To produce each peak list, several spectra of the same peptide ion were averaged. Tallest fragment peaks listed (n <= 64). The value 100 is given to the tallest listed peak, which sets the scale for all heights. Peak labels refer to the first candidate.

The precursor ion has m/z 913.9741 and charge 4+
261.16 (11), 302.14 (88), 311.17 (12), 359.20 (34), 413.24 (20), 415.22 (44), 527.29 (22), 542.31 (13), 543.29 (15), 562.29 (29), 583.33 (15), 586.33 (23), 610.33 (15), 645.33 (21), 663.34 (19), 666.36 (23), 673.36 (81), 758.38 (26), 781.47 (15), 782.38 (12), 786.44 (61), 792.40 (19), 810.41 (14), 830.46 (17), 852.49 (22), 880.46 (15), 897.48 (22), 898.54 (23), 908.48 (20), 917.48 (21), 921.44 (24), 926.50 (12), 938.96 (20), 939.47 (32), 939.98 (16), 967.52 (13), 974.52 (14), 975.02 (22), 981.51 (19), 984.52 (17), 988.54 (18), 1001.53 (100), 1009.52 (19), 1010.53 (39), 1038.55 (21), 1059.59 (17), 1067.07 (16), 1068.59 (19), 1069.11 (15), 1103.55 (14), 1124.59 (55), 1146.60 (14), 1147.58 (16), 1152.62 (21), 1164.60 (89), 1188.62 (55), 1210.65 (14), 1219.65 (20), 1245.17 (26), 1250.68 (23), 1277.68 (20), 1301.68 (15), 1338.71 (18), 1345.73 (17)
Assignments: y3 (359.20), y5 (586.33), y6 (673.36), y7 (786.44), y9 (1001.53), y10 (1164.60), y11 (1277.68), b3 (302.14), b4 (415.22), b5 (562.29), b6 (663.34), b7 (810.41), b10 (1124.59), b12 (1338.71), b18^2 (975.02), b19^2 (1010.53), b20^2 (1067.07), b22^2 (1188.62), b23^2 (1245.17), b23^3 (830.46), y8-17 (897.48), y9-17 (984.52), y10-18 (1146.60), y10-17 (1147.58), b6-18 (645.33), b7-18 (792.40), internal LF (261.16)
Shortlist: {"SDVLFTFN(deam)KATLKPEGQAALDQLYSQLSNLDPK": "almost certain"}

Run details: Source species: Escherichia coli. Frag. method: HCD.